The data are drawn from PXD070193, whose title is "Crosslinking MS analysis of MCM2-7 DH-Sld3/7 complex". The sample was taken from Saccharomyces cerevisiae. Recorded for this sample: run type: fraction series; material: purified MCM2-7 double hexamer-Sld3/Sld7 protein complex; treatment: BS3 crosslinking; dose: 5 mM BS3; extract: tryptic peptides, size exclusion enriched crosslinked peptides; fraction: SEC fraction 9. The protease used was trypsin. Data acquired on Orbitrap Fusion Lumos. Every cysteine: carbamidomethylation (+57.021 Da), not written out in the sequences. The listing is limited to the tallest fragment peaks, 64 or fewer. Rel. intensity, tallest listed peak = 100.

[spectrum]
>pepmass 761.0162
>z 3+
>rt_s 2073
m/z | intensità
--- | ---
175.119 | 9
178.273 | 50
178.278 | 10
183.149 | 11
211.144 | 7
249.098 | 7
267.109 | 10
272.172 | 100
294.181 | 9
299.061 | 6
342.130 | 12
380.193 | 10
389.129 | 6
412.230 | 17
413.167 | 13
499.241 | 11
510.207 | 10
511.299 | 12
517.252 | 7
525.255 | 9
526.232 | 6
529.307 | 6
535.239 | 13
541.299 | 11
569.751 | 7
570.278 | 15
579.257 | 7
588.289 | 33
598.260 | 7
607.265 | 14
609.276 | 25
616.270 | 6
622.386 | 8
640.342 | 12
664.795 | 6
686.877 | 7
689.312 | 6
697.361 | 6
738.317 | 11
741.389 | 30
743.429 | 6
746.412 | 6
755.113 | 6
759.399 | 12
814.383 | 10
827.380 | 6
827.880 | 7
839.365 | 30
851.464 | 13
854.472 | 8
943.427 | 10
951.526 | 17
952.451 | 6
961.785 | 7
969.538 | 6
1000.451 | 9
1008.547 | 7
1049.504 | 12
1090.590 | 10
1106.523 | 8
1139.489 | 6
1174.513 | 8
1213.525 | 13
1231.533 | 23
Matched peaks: {"175.119": "y1", "272.172": "y2", "510.207": "y4", "609.276": "y5", "738.317": "y6", "839.365": "y7", "952.451": "y8", "1049.504": "y9", "525.255": "y9^2", "1106.523": "y10", "267.109": "b2", "380.193": "b3", "517.252": "b4", "588.289": "b5", "814.383": "b7", "943.427": "b8", "1000.451": "b9", "1174.513": "b11", "1231.533": "b12", "616.270": "b12^2", "664.795": "b13^2", "412.230": "y4-H3PO4", "511.299": "y5-H3PO4", "640.342": "y6-H3PO4", "741.389": "y7-H3PO4", "854.472": "y8-H3PO4", "951.526": "y9-H3PO4", "1008.547": "y10-H3PO4", "249.098": "b2-H2O", "499.241": "b4-H2O", "570.278": "b5-H2O", "535.239": "b10-H2O^2", "1213.525": "b12-H2O", "607.265": "b12-H2O^2", "827.380": "b16-H2O^2", "183.149": "internal PL-CO", "211.144": "internal PL", "413.167": "internal PEEG", "827.880": "b16-H2O^2+i"}
Top candidate: EHLHAPEEGSSGPLTEVGT(ph)PR at M+1 (confident)
Chemical formula: C93H147N28O37P
Calculated mass: 2279.0220 Da
Matched intensity: 71%
Cleavages seen: 16 of 20
Species: Saccharomyces cerevisiae
Measured neutral mass: 2280.027 Da (M+1 peak)
Residues the ladder does not order: E1-H2, P6-E7, G18-T19